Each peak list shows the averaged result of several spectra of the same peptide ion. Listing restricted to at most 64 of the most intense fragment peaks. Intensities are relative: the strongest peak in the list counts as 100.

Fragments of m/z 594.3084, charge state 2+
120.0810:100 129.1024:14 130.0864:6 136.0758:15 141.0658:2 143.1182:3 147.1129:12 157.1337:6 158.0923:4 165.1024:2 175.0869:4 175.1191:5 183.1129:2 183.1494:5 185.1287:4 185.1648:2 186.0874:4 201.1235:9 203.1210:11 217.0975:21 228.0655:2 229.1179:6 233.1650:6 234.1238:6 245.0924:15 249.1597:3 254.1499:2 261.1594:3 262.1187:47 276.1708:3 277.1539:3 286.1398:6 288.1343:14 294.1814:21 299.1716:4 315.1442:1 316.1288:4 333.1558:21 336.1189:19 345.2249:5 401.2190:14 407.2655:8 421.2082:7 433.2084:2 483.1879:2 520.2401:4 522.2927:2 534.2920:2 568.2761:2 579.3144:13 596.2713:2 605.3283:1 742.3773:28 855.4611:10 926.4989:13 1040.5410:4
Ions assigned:
mz,ion
120.0810,imm F
262.1187,b2
742.3773,y6
333.1558,b3
294.1814,y2
336.1189,int. YGD
136.0758,imm Y
245.0924,b2-NH3
129.1024,y1-H2O
926.4989,y8
579.3144,y5
147.1129,y1
855.4611,y7
201.1235,int. DI-CO
407.2655,y3
234.1238,a2
130.0864,y1-NH3
157.1337,int. AL-CO
229.1179,int. DI
286.1398,int. GDI
233.1650,int. IF-CO
186.0874,int. NA
158.0923,int. NA-CO
185.1287,int. AL
299.1716,int. NAL
316.1288,b3-NH3
1040.5410,y9
261.1594,int. IF
276.1708,y2-H2O
277.1539,y2-NH3
522.2927,y4
433.2084,int. GDIF
315.1442,b3-H2O
First choice: FNALYGDIFK (confident, 99%)
PTMs: none; Molecular formula: C58H82N12O15; Residues the ladder does not order: none

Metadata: Source species: Escherichia coli. Tandem mass spectra were obtained by HCD.